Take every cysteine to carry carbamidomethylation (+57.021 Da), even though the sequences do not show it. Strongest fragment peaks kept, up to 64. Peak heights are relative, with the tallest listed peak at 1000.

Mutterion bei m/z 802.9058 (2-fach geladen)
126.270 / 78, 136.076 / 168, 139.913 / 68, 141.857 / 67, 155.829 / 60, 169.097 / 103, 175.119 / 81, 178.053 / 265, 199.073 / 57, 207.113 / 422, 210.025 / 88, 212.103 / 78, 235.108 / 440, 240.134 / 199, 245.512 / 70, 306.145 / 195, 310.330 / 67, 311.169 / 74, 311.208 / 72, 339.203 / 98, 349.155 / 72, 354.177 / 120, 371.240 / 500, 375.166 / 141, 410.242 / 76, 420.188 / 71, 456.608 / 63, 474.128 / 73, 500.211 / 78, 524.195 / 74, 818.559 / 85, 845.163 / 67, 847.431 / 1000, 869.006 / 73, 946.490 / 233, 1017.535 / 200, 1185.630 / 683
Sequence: AYANPAAVPYTDPVR (99%)
Mods: none
Elemental formula: C73H109N19O22
Precursor error: -1.5 ppm
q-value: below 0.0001
Protein's organism: Leishmania tarentolae
Fragment ions: y1 (175.12) | y3 (371.24) | y7 (847.43) | y9 (1017.54) | y11 (1185.63) | b2 (235.11) | b3 (306.15) | b4 (420.19) | b5-NH3 (500.21) | a2 (207.11) | internal PA (169.10) | internal NP (212.10) | internal PAA (240.13) | internal PAAV (339.20) | internal ANPA (354.18) | imm(Y) (136.08)

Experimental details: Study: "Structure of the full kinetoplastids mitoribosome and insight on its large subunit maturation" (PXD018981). The study's record names Leishmania tarentolae and Trypanosoma cruzi cruzi. Digest: trypsin. Measured on Q Exactive.